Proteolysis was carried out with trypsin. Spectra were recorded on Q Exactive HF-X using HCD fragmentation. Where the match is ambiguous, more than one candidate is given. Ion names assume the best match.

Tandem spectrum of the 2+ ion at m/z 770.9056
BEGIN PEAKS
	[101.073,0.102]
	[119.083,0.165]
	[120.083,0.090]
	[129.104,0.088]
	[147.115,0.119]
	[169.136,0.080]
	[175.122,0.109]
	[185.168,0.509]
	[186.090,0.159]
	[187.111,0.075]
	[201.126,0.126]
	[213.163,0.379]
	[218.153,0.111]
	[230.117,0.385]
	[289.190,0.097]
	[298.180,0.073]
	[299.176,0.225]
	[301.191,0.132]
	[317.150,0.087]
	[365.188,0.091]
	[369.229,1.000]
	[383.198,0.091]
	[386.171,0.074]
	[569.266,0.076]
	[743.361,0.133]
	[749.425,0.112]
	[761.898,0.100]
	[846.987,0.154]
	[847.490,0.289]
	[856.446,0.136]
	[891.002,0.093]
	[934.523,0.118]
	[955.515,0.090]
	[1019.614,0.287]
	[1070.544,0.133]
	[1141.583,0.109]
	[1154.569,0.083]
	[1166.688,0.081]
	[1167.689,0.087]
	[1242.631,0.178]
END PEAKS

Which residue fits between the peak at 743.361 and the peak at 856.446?
With a residue mass of 113.084, leucine or isoleucine (L/I) matches the gap of 113.085.

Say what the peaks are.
{"175.122": "y1", "369.229": "y3", "743.361": "y6", "856.446": "y7", "955.515": "y8", "1070.544": "y9", "1141.583": "y10", "1242.631": "y11", "186.090": "b2", "299.176": "b3", "383.198": "b4-NH3", "569.266": "b6-NH3", "1154.569": "b11-H2O", "101.073": "a1", "761.898": "p-H2O++", "185.168": "int VI-CO", "213.163": "int VI"}

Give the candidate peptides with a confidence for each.
QGITADVIC[Carbamidomethyl]VDPPR
Reliability: secure, 99%

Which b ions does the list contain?
b2 and b3.